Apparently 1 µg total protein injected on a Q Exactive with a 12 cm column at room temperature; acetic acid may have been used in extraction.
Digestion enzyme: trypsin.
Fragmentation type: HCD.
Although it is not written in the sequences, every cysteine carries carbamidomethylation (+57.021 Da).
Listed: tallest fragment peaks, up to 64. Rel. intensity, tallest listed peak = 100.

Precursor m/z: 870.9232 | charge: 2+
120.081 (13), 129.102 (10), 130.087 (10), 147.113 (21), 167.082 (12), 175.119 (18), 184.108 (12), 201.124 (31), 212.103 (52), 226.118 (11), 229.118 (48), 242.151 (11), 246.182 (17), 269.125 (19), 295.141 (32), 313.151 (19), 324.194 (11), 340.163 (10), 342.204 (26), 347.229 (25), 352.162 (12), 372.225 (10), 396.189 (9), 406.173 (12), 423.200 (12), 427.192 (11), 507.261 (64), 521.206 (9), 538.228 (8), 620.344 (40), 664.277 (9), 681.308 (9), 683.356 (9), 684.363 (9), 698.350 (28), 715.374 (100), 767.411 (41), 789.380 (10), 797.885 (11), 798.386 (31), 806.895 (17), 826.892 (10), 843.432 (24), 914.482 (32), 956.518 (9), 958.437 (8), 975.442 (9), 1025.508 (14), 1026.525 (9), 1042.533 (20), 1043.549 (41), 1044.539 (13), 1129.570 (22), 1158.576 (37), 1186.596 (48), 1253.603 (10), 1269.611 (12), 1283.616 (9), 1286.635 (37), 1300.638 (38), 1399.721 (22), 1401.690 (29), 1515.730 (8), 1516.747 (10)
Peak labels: y1 at 147.113, y2 at 246.182, y3 at 347.229, y4 at 507.261, y5 at 620.344, y6 at 767.411, y7 at 914.482, y8 at 1042.533, y9 at 1129.570, y10 at 1186.596, y11 at 1300.638, y12 at 1401.690, y13 at 1515.730, y14 2+ at 806.895, b3 at 226.118, b4 at 340.163, y1-H2O at 129.102, y1-NH3 at 130.087, y8-NH3 at 1025.508, y11-NH3 at 1283.616, y14-H2O 2+ at 797.885, y14-NH3 2+ at 798.386, y15-NH3 2+ at 826.892, b5-H2O at 423.200, b6-NH3 at 538.228, int PN-CO at 184.108, int TV at 201.124, int PN at 212.103, int GPN at 269.125, int PNT-H2O at 295.141, int PNT at 313.151, int PNTN at 427.192, F immonium at 120.081, y13 isotope at 1516.747
Proposed sequence: AGPNTNGSQFFLCTVK
Assignment confidence: confident, 99%
Not ruled out: none close
Molecular formula: C76H117N21O24S
Theoretical neutral mass: 1739.8301 Da
Precursor error: +1.0 ppm
Share of listed intensity explained: 56%
Bond coverage: 14 of 15
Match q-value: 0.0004
Cleavage: one end was not made by the enzyme
Residues the ladder does not order: A1-G2